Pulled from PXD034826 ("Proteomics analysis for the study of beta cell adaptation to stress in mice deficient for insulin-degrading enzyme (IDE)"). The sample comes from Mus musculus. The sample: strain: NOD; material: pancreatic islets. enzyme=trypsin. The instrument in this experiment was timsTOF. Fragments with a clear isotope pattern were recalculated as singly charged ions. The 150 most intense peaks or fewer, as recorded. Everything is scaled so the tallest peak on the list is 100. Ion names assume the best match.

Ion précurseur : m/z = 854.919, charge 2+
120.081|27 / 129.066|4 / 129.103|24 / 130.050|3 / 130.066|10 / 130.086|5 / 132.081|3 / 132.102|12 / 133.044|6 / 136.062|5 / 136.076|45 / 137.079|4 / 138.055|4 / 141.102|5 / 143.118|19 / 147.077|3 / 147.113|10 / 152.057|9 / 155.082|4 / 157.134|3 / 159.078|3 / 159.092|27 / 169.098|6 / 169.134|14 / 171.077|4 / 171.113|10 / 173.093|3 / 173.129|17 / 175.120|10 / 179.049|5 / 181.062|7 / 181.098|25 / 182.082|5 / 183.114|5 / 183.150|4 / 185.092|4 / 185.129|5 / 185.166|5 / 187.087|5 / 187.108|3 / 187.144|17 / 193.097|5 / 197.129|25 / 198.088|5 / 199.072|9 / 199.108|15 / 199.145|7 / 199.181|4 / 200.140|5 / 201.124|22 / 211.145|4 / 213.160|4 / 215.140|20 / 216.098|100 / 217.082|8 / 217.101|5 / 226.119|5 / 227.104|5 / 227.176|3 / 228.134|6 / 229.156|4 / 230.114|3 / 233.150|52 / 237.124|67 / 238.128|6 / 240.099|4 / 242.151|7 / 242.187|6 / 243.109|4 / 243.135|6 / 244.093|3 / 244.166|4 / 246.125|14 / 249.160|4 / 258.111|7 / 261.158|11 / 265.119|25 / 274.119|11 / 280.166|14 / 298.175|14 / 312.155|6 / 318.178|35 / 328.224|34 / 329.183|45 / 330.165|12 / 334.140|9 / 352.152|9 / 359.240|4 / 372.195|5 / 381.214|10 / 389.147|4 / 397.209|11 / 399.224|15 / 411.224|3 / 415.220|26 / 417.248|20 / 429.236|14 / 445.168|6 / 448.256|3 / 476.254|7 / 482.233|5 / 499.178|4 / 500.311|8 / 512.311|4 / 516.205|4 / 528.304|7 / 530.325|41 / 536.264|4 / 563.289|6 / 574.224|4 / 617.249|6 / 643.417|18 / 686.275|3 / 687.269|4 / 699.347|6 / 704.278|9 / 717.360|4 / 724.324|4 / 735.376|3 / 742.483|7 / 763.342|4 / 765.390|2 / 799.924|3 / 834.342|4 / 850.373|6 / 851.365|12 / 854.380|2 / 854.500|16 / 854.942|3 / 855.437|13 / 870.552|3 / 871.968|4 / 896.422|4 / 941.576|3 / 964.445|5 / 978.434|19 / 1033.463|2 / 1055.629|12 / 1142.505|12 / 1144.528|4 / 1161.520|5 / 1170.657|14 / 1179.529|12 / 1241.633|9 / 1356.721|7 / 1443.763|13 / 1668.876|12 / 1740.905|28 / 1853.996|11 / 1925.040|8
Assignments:
132.10 y1
233.15 y2
530.33 y5
216.10 b2
329.18 b3
476.25 b4
563.29 b5
735.38 b7
1179.53 b11
215.14 y2-H2O
512.31 y5-H2O
198.09 b2-H2O
199.07 b2-NH3
312.16 b3-NH3
717.36 b7-H2O
1033.46 b10-H2O
1161.52 b11-H2O
448.26 a4
280.17 PTV-H2O internal
298.18 PTV internal
399.22 PTVT internal
445.17 SDNQ internal
120.08 imm. F
217.10 b2 isotope
ID: SQIFSTASDNQPTVTI [probable, 90%]
PTMs: none
Elemental formula: C73H117N19O28
Calculated mass: 1707.8315 Da
Explained intensity: 26%
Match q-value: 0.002
Protein: Endoplasmic reticulum chaperone BiP (Hspa5, P20029)
Protein positions: 449-464
Cleavage: one end was not made by the enzyme